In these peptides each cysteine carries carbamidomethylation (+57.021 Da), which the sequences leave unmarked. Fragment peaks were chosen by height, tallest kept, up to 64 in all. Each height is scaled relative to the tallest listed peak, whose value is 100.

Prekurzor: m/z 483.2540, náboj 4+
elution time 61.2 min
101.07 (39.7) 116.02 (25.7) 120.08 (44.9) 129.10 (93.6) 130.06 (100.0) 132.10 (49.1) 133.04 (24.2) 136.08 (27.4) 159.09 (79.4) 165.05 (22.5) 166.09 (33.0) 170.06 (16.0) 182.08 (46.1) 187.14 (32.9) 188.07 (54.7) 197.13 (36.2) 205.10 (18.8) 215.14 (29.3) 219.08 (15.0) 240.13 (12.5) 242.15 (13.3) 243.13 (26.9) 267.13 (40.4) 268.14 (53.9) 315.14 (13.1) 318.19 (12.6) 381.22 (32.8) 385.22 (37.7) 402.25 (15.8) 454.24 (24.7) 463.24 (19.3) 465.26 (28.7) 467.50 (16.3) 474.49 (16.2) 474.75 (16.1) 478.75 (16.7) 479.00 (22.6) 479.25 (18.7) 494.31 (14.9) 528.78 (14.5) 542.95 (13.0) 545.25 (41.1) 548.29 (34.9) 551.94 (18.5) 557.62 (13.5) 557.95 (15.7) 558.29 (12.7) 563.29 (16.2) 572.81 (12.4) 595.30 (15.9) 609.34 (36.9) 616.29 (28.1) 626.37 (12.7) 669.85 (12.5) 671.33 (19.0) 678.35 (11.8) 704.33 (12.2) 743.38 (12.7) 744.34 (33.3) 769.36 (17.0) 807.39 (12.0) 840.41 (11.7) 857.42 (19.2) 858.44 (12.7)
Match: RLDCAQLKEKNQWQL
Conf.: 0.99
Lower-ranked matches: none
Calculated mass: 1928.9891 Da | Matched intensity: 30% | Bond coverage: 7 of 14 | Observed mass: 1928.987 Da | Order not fixed by the main ion series: R1-D3, K8-W13
Annotation: 101.07 (Imm-Q) | 132.10 (y1) | 133.04 (Imm-C(cam)) | 159.09 (Imm-W) | 242.15 (y2-H2O) | 243.13 (y2-NH3) | 385.22 (b3) | 478.75 (p-H2O^4+) | 479.00 (p-NH3^4+) | 479.25 (p-NH3^4+ 13C) | 528.78 (y8-NH3^2+) | 545.25 (b4) | 557.62 (b13^3+) | 557.95 (b13^3+ 13C) | 616.29 (b5) | 669.85 (b11-H2O^2+) | 744.34 (b6) | 840.41 (b7-NH3) | 857.42 (b7)

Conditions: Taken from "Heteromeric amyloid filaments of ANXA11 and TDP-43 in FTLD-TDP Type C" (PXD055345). Source species: Homo sapiens. Sample conditions: material: prefrontal cortex, sarkosyl-insoluble filament extract; clinical group: FTLD-TDP type C; extract: sarkosyl-insoluble, chymotrypsin digest; fraction: 1. The protease used was chymotrypsin. Instrument = Q Exactive Plus; fragmentation = HCD.